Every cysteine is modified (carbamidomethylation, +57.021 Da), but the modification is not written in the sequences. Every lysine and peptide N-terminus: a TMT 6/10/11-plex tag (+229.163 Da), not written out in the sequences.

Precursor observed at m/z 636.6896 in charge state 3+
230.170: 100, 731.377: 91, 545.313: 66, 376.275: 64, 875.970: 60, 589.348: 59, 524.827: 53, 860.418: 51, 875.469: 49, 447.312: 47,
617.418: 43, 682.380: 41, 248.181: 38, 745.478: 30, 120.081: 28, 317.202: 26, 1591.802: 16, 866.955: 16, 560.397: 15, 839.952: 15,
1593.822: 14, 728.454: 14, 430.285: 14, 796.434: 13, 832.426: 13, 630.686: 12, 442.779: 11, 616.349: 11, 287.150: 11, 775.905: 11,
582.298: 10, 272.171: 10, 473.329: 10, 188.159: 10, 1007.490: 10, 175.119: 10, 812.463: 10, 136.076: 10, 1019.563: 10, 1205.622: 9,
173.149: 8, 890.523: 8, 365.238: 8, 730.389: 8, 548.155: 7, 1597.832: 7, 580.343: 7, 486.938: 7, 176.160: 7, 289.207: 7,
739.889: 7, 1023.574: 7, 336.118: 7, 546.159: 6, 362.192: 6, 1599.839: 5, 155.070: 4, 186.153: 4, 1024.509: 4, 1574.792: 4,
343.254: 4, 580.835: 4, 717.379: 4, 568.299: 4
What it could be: {"SLDADEFRQGLAK": "99%"}
Modifications: only the fixed ones
Elemental formula: C78[13C]8H140N20[15N]2O26
Monoisotopic mass: 1907.0518 Da
Mass error: -2.5 ppm
Cleavages seen: 12 of 12
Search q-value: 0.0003
Protein: Calcyphosin (CAPS, Q13938)
Protein's organism: Homo sapiens
Measured neutral mass: 1907.047 Da
Matched peaks: y1 +K at 376.275 | y2 +A at 447.312 | y3 +L at 560.397 | y4 +G at 617.418 | y5 +Q at 745.478 | y7^2 +FR at 524.827 | y8^2 +E at 589.348 | y10^2 +AD at 682.380 | y11^2 +D at 739.889 | y12^2 +L at 796.434 | b1 +S at 317.202 | b2 +L at 430.285 | b3 +D at 545.313 | b4 +A at 616.349 | b5 +D at 731.377 | b6 +E at 860.418 | b7 +F at 1007.490 | b8^2 +R at 582.298 | y5-NH3 at 728.454 | y6-NH3^2 at 442.779 | y8-H2O^2 at 580.343 | y8-NH3^2 at 580.835 | a1 at 289.207 | a6 at 832.426 | precursor-H2O^3 at 630.686 | imm F at 120.081 | tag ion at 230.170

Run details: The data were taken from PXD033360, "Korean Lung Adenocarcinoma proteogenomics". Sample organism: Homo sapiens. Sample details: material: lung tissue; clinical group: never-smoker lung adenocarcinoma without EGFR or ALK alteration; extract: tryptic peptides, high-pH reversed-phase fraction, global proteome; fraction: 18. Digested with trypsin. Acquisition: HCD on Q Exactive.